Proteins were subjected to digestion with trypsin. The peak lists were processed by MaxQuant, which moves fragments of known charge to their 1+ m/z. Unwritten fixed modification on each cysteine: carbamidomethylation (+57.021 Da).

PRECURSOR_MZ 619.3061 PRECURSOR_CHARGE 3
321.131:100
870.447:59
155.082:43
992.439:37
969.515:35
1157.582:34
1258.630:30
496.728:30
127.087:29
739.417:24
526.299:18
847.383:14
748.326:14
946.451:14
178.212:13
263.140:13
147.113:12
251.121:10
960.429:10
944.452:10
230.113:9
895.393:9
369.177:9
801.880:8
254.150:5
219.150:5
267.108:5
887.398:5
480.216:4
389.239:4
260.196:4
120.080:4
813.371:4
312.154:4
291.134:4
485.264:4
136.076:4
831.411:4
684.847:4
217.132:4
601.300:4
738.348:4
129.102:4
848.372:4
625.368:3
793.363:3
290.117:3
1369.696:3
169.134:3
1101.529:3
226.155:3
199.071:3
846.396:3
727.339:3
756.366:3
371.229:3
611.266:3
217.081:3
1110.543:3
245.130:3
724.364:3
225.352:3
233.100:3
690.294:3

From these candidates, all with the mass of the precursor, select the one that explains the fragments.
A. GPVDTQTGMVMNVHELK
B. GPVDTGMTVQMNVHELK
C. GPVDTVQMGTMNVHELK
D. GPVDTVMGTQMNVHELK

It's A: GPVDTQTGMVMNVHELK. The b and y ions that match come to 16 for A, 11 for B, 11 for C and 11 for D.

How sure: almost certain, 99%
Fragment ions:
870.45,y7
155.08,b2
969.52,y8
1157.58,y10
1258.63,y11
127.09,a2
739.42,y6
526.30,y4
147.11,y1
230.11,internal TQ
369.18,b4
801.88,y14^2+
254.15,b3
267.11,internal HE
887.40,b9
389.24,y3
260.20,y2
312.15,internal PVD
485.26,y8^2+
684.85,y12-H2O^2+
738.35,b8-H2O
129.10,y1-H2O
625.37,y5
793.36,y14-NH3^2+
290.12,internal TGM
226.16,a3
199.07,internal DT-H2O
846.40,b16-H2O^2+
371.23,y3-H2O
217.08,internal DT